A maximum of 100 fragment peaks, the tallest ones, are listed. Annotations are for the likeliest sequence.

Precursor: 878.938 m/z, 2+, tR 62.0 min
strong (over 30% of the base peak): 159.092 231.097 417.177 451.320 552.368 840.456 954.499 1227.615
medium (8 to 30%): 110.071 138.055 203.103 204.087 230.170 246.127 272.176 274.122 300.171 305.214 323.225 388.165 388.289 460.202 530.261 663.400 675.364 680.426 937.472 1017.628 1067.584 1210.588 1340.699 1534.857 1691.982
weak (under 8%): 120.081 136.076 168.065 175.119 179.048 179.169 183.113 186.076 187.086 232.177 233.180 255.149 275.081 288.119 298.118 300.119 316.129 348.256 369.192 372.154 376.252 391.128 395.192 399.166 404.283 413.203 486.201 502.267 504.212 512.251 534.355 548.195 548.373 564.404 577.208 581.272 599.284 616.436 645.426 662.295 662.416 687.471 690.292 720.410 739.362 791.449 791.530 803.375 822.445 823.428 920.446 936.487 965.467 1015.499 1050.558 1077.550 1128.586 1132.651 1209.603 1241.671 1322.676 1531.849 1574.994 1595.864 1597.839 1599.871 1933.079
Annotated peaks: 451.320 is y1 +K[TMTpro], 552.368 is y2 +T, 680.426 is y3 +Q, 840.456 is y4 +C[Carbamidomethyl], 954.499 is y5 +N, 1067.584 is y6 +L, 1227.615 is y7 +C[Carbamidomethyl], 1340.699 is y8 +L, 231.097 is b2 +TE, 417.177 is b3 +W, 530.261 is b4 +L, 690.292 is b5 +C[Carbamidomethyl], 803.375 is b6 +L, 534.355 is y2-H2O, 662.416 is y3-H2O, 663.400 is y3-NH3, 822.445 is y4-H2O, 823.428 is y4-NH3, 936.487 is y5-H2O, 937.472 is y5-NH3, 1050.558 is y6-NH3, 1209.603 is y7-H2O, 1210.588 is y7-NH3, 1322.676 is y8-H2O, 399.166 is b3-H2O, 512.251 is b4-H2O, 203.103 is a2, 502.267 is a4, 662.295 is a5, 246.127 is int LC[Carbamidomethyl]-CO, 272.176 is int WL-CO, 274.122 is int LC[Carbamidomethyl], 275.081 is int NC[Carbamidomethyl], 298.118 is int EW-H2O, 300.171 is int WL, 316.129 is int EW, 388.165 is int C[Carbamidomethyl]LN, 460.202 is int WLC[Carbamidomethyl], 548.195 is int C[Carbamidomethyl]LNC[Carbamidomethyl], 159.092 is immonium W, 305.214 is tag ion
Possible sequences:
* TEWLC[Carbamidomethyl]LNC[Carbamidomethyl]QTK[TMTpro] 0.99
PTMs: carbamidomethylation on C5, carbamidomethylation on C8 and a TMTpro tag on K11
Calculated monoisotopic mass: 1755.8609 Da
Bond coverage: 9 of 10
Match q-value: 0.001
Protein: Protein bassoon (Bsn, O88778)
Protein's organism: Rattus norvegicus
Neutral mass: 1755.861 Da
Order not fixed by the main ion series: T1-E2

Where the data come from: Sampled organism(s): Rattus norvegicus. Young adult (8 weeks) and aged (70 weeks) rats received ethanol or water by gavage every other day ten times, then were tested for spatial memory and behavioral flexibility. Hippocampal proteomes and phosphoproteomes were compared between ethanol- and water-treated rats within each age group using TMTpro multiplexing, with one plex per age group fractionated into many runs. Recorded for this sample: material: hippocampus; time: aged (70 weeks old at start); tmt mix: ethanol gavage and water gavage rats; fraction: 24. Protein digestion was performed with trypsin. MS instrument: Q Exactive HF.